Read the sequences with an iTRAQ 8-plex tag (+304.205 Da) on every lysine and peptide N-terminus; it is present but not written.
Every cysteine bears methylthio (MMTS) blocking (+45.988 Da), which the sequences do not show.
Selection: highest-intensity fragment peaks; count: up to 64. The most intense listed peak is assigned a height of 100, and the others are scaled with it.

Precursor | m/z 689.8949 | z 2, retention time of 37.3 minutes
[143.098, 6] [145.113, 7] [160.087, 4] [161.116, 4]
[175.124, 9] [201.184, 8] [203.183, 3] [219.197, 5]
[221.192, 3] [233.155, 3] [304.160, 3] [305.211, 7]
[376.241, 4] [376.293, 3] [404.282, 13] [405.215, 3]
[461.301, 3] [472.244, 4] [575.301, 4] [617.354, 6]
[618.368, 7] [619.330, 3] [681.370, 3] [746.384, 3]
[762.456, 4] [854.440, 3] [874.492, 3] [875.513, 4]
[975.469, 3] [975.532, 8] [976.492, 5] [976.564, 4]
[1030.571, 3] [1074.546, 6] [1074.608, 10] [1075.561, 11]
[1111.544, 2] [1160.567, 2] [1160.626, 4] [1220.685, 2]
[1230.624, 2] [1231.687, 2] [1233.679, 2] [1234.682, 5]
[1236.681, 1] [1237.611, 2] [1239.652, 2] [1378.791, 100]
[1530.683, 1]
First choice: VTQEIVTER (90%)
Modifications: only the fixed ones
Molecular formula: C52[13C]7H103N16[15N]O20
Mass error: -1.3 ppm
Cleavages seen: 5 of 8
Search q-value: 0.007
Source protein: Desmoglein-2 (DSG2, Q14126)
Location: 902-910
Measured neutral mass: 1377.775 Da
Peak labels:
mz,ion
1378.791,precursor
404.282,b1
305.211,cleaved tag
617.354,y5
875.513,b5
304.160,y2
376.293,a1
405.215,y3
681.370,precursor-17^2

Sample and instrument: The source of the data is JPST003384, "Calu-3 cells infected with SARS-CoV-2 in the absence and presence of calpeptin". Source species: Homo sapiens. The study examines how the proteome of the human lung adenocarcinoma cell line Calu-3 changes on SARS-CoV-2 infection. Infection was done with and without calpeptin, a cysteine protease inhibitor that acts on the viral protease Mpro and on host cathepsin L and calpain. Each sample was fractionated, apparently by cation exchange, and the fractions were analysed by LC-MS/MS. Proteins were digested with trypsin. MS instrument: TripleTOF 5600.